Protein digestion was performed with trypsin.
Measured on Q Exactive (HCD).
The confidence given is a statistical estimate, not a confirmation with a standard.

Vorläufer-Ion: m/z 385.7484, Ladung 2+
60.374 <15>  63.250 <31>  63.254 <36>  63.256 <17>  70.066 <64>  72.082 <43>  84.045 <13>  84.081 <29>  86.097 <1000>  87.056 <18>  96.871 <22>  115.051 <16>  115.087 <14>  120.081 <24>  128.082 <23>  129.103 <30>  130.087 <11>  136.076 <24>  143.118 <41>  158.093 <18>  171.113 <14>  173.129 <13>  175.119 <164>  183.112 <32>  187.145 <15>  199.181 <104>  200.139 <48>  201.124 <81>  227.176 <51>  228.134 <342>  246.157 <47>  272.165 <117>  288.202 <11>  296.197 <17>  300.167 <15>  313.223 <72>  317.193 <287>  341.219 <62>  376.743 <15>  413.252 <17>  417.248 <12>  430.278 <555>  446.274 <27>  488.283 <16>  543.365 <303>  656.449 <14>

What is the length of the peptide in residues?
8 amino acid residues.

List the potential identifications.
GGLLIAAR, high

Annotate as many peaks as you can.
* 86.097 = Imm-L/I
* 87.056 = a2
* 115.051 = b2
* 143.118 = internal-GL-CO
* 158.093 = y1-NH3
* 171.113 = internal-GL
* 175.119 = y1
* 199.181 = internal-LL-CO
* 200.139 = a3
* 227.176 = internal-LL
* 228.134 = b3
* 246.157 = y2
* 300.167 = y3-NH3
* 313.223 = a4
* 317.193 = y3
* 341.219 = b4
* 376.743 = precursor-H2O^2
* 413.252 = y4-NH3
* 430.278 = y4
* 543.365 = y5
* 656.449 = y6

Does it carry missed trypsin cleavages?
None were missed.

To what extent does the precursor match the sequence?
From the calculated m/z, 385.7478, an error of +1.6 ppm follows.

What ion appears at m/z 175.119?
The ion y1 gives the peak at m/z 175.119; it corresponds to the last residue (R), charge 1+.

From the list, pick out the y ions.
y1, y2, y3, y4, y5 and y6.